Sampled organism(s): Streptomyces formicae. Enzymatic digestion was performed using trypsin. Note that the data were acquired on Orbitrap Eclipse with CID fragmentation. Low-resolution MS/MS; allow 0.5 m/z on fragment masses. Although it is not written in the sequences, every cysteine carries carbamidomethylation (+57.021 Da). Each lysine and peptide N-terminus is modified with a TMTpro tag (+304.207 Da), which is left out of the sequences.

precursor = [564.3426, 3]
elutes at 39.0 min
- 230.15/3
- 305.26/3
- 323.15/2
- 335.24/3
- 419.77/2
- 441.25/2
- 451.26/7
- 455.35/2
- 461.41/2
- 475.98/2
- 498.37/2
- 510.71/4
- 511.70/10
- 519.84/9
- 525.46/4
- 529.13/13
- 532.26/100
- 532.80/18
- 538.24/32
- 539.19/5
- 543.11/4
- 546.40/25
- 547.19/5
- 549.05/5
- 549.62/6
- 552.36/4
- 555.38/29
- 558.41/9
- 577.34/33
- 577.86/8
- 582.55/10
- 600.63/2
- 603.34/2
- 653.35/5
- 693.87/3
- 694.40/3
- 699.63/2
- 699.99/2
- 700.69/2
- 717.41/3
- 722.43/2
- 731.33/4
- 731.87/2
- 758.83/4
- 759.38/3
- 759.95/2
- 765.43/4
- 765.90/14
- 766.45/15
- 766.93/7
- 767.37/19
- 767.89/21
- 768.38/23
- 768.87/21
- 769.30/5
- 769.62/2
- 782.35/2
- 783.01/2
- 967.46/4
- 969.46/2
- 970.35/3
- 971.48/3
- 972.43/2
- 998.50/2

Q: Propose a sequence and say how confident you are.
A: TKAEDSK [95%]

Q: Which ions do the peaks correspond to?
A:
451.26 → y1
455.35 → b3++
519.84 → b4++
538.24 → y2
539.19 → y2 isotope
558.41 → prec-H2O+++
577.34 → b5++
653.35 → y3